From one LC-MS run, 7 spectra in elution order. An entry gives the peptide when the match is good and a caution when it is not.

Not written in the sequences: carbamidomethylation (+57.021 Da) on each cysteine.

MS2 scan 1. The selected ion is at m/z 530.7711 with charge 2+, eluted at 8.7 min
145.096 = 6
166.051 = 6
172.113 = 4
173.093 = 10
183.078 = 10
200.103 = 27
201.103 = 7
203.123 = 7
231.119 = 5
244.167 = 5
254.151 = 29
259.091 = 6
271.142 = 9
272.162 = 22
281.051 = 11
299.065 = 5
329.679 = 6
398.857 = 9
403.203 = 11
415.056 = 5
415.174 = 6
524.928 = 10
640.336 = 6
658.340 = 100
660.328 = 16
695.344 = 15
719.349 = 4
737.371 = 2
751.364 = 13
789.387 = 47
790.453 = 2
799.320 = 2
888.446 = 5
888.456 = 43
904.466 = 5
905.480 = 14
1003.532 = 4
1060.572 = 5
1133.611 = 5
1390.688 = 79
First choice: ATVMPTSEPK - 90%
Calculated monoisotopic mass: 1059.5270 Da
What each peak is: 145.10 -> a2, 173.09 -> b2, 203.12 -> int. VM-CO, 231.12 -> int. VM, 244.17 -> y2, 254.15 -> b3-H2O, 272.16 -> b3, 329.68 -> y6²⁺, 403.20 -> b4, 640.34 -> y6-H2O, 658.34 -> y6, 789.39 -> y7, 888.45 -> y8

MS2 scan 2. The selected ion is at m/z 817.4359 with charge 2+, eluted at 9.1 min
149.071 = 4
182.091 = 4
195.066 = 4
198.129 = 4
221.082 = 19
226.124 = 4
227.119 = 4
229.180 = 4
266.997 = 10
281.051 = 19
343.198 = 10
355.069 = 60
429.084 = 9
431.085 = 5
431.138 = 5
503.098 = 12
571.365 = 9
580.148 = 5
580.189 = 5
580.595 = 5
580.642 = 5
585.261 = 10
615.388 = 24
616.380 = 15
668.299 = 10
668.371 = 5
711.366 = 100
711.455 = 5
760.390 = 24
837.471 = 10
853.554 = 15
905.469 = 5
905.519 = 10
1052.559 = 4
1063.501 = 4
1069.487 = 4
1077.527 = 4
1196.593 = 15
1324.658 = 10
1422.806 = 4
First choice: LVPQGSNTPQLHTNK - 90%
Calculated monoisotopic mass: 1632.8584 Da
What each peak is: 711.37 -> y13²⁺, 837.47 -> y7, 1052.56 -> y9, 1196.59 -> y11, 1324.66 -> y12

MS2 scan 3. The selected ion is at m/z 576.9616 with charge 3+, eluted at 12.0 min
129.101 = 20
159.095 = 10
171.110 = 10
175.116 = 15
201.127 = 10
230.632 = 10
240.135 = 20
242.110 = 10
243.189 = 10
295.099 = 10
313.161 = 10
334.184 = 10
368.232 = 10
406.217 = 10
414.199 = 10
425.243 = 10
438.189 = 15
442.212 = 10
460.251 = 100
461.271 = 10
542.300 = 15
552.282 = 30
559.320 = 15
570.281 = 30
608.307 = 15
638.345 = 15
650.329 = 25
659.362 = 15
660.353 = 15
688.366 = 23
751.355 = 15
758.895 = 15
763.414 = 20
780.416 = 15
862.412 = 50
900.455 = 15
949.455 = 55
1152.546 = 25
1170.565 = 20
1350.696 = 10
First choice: EKPTNPLSSSEVPSTR - 90%
Calculated monoisotopic mass: 1727.8690 Da
What each peak is: 175.12 -> y1, 230.63 -> y4²⁺, 240.14 -> b2-H2O, 460.25 -> y4, 542.30 -> y5-NH3, 552.28 -> b5-H2O, 559.32 -> y5, 570.28 -> b5, 688.37 -> y6, 780.42 -> b7, 862.41 -> y8, 949.46 -> y9, 1152.55 -> b11-H2O, 1170.57 -> b11

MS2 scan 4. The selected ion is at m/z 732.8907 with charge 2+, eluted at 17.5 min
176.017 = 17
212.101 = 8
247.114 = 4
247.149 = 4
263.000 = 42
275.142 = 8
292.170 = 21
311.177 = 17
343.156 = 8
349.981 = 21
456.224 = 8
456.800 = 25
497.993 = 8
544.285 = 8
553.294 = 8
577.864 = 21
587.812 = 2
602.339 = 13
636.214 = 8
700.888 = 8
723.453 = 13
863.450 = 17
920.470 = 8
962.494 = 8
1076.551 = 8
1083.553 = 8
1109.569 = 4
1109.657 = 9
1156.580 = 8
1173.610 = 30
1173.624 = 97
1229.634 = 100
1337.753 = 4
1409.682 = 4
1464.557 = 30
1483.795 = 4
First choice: YKPNVPIMM[Oxidation]VTR - 45%; alternatively YKPNVPIM[Oxidation]MVTR - 40%
The fragments leave the site open.
What each peak is for the first candidate: 275.14 -> b2-NH3, 292.17 -> b2, 602.34 -> b5, 700.89 -> precursor-CH4SO²⁺, 863.45 -> y7, 1076.55 -> y9, 1156.58 -> y10-NH3, 1173.61 -> y10

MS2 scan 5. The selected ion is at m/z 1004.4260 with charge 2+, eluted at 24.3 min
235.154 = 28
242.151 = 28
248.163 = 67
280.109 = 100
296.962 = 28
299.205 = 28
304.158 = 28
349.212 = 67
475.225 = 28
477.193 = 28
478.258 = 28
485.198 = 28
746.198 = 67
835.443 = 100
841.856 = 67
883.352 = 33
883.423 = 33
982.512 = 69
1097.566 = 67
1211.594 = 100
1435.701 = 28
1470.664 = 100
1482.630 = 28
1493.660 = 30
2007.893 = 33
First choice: CFDDCVNDFTSANLTTK - 90%
Calculated monoisotopic mass: 2006.8350 Da
What each peak is: 248.16 -> y2, 280.11 -> a2, 349.21 -> y3, 835.44 -> y8, 841.86 -> y15-H2O²⁺, 982.51 -> y9, 1097.57 -> y10, 1211.59 -> y11, 1470.66 -> y13

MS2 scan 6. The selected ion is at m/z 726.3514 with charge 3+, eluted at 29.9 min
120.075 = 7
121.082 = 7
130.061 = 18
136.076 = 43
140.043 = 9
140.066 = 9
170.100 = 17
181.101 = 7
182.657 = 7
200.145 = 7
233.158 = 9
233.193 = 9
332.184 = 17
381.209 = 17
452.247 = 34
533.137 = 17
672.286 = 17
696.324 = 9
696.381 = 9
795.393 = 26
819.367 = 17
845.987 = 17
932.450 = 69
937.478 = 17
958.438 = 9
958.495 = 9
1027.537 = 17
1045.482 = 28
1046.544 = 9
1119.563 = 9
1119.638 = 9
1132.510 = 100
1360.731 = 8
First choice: LFAAQSAENISSYVDEAYAK - 90%
Calculated monoisotopic mass: 2176.0324 Da
What each peak is: 136.08 -> immonium Y, 381.21 -> y3, 452.25 -> y4, 696.32 -> y6, 795.39 -> y7, 932.45 -> b9, 958.44 -> y8, 1027.54 -> b10-H2O, 1045.48 -> y9, 1132.51 -> y10

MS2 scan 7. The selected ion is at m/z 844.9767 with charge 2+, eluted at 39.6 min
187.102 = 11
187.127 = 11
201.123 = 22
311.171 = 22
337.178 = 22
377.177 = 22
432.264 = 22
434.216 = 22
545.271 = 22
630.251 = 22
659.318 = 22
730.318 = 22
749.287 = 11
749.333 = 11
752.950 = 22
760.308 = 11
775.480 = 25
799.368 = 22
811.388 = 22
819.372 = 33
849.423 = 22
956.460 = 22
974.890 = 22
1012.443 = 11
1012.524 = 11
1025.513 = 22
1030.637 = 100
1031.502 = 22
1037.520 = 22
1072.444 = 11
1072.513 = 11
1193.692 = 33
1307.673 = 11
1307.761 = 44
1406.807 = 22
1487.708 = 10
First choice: NAPVNYALAFVQIIR - 90%
Calculated monoisotopic mass: 1687.9410 Da
What each peak is: 311.17 -> int. PVN, 545.27 -> int. PVNYA, 659.32 -> b6, 775.48 -> y6, 1030.64 -> y9, 1193.69 -> y10, 1307.76 -> y11, 1406.81 -> y12

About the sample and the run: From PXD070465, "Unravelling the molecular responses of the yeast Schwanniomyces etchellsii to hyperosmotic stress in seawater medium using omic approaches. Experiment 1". Schwanniomyces etchellsii was grown in freshwater-based (YPD) or seawater-based (SW-YPD) medium and sampled at different growth stages. Proteomes were compared to find molecular features behind its halotolerance. Experimental condition: organism: Schwanniomyces etchellsii; strain: CECT 11406; material: yeast cells. Proteolytic enzyme: trypsin. Note that the instrument was TripleTOF 6600+.